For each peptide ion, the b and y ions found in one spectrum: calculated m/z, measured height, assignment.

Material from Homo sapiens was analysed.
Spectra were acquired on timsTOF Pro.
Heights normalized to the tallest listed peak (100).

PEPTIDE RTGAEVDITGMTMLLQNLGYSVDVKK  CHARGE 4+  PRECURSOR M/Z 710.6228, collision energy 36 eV
275.208 21 y2
374.276 36 y3
489.303 53 y4
515.257 57 b5
588.372 27 y5
614.326 68 b6
616.801 50 b12(2+)
675.404 32 y6
729.353 100 b7
738.925 41 y13(2+)
804.445 56 y14(2+)
838.467 38 y7
842.437 17 b8
854.969 34 y15(2+)
895.488 29 y8
920.489 25 y16(2+)
949.000 94 y17(2+)
1000.506 30 b10
1001.508 25 b19(2+)
1008.572 30 y9
1122.615 35 y10
1131.546 26 b11
1250.674 18 y11
1363.758 6 y12

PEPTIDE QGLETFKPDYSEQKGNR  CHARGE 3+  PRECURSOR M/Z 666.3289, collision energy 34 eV
346.183 90 y3
474.278 50 y4
508.756 7 b9(2+)
602.337 61 y5
661.328 100 y11(2+)
731.379 62 y6
785.386 94 y13(2+)
849.908 64 y14(2+)
934.961 73 y16(2+)
981.475 15 y8
1193.555 22 y10
1266.600 7 b11
1395.643 7 b12

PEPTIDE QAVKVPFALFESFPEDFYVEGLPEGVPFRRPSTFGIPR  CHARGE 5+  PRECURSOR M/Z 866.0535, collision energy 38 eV
551.326 79 b10(2+)
615.848 100 b11(2+)
659.364 74 b12(2+)
841.493 20 b8
874.478 32 y8
954.577 65 b9
992.050 58 y18(2+)
1106.105 99 y20(2+)

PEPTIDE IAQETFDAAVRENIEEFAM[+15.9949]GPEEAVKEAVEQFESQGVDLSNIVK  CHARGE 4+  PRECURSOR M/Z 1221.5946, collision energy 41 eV
473.308 100 y4
543.277 35 b5
560.340 42 y5
718.375 63 y13(2+)
782.404 32 y14(2+)
788.451 53 y7
844.418 50 b15(2+)
887.520 28 y8
944.541 53 y9
947.447 27 b9
1017.992 33 b18(2+)
1046.515 15 b10
1072.600 12 y10
1159.632 33 y11
1202.616 58 b11
1274.642 33 y23(2+)
1288.674 30 y12
1331.659 40 b12
1351.680 52 y25(2+)
1563.801 5 y14

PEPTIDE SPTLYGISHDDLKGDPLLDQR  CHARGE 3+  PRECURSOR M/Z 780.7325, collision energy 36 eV
303.178 47 y2
371.216 25 y6(2+)
399.224 82 b4
562.287 54 b5
577.830 89 y10(2+)
619.309 57 b6
714.362 74 b13(2+)
732.393 42 b7
741.425 36 y6
761.386 21 y13(2+)
804.902 82 y14(2+)
848.912 86 b16(2+)
889.955 62 y16(2+)
905.455 62 b17(2+)
971.487 65 y17(2+)
1019.510 42 b19(2+)
1028.029 100 y18(2+)
1041.569 7 y9
1071.510 35 b10
1078.553 51 y19(2+)

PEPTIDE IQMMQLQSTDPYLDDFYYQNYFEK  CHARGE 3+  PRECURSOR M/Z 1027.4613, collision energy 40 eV
242.150 61 b2
276.155 80 y2
373.190 70 b3
423.224 88 y3
504.231 17 b4
577.761 76 y8(2+)
586.287 62 y4
632.289 44 b5
651.295 62 y9(2+)
700.330 100 y5
745.374 30 b6
828.389 25 y6
873.432 42 b7
960.464 47 b8
991.452 31 y7
1104.476 60 y17(2+)
1154.515 17 y8
1176.539 29 b10
1289.076 70 y20(2+)
1301.584 30 y9

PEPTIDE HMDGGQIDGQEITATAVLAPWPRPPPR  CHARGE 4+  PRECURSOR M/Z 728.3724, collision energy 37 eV
441.155 32 b4
498.177 24 b5
501.785 84 y8(2+)
537.304 32 y9(2+)
584.738 100 b11(2+)
593.846 38 y10(2+)
626.235 51 b6
643.380 80 y11(2+)
678.899 71 y12(2+)
691.804 34 b13(2+)
719.431 19 y6
729.422 91 y13(2+)
739.319 37 b7
764.941 58 y14(2+)
815.465 34 y15(2+)
854.346 50 b8
872.007 21 y16(2+)
911.368 13 b9
936.528 61 y17(2+)
1000.557 44 y18(2+)
1002.563 28 y8
1029.068 19 y19(2+)
1039.426 5 b10
1168.469 13 b11
1281.553 25 b12

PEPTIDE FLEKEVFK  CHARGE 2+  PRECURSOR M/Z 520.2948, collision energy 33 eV
522.292 40 y4
647.340 38 b5
650.387 100 y5
746.408 73 b6
779.430 86 y6
892.514 7 y7
893.477 46 b7